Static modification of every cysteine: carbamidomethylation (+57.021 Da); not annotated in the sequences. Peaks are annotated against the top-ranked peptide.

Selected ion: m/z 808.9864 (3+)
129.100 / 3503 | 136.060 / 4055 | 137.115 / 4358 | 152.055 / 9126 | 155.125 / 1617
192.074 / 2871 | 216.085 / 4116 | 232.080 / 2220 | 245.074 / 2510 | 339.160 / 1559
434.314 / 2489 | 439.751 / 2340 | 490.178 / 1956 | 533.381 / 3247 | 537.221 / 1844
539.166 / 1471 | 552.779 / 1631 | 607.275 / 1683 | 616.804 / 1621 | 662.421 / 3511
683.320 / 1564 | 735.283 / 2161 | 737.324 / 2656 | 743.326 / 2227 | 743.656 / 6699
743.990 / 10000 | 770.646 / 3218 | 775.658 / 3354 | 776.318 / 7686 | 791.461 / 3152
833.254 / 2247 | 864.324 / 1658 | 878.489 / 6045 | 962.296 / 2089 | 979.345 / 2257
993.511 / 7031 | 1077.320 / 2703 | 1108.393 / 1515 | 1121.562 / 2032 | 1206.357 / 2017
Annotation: y(1) +K(+8.01) (155.125), y(3) +R(+10.01)L (434.314), y(4) +V (533.381), y(5) +E (662.421), y(6) +E (791.461), y(7) +S (878.489), y(7)++ (439.751), y(8) +D (993.511), y(9) +Q (1121.562), y(11)++ +DE (683.320), b(3) +R(+10.01)GD (339.160), y(1)-H2O (137.115), y(9)-NH3++ (552.779), y(10)-H2O++ (616.804), b(5)-H3PO4 (537.221), b(7)-H3PO4 (833.254), b(8)-H3PO4 (962.296), b(9)-H3PO4 (1077.320), b(9)-H3PO4++ (539.166), b(10)-H3PO4 (1206.357), precursor-H3PO4+++ (776.318), ED internal (245.074)
Sequence: R(+10.01)GDS(+79.97)ES(+79.97)EEDEQDSEEVR(+10.01)LK(+8.01) (high, 99%)
Molecular formula: C69[13C]18H143N17[15N]10O48P2 | Monoisotopic mass: 2423.9361 Da | Bonds covered: 10 of 18 | Source protein: Splicing factor C9orf78 (C9orf78, Q9NZ63) | Protein's organism: Homo sapiens | Neutral mass: 2423.937 Da | Order not fixed by the main ion series: R1-D3, S4-E8, D9-E10, R17-L18

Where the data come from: The sample originates from Homo sapiens. Instrument used: Orbitrap Fusion.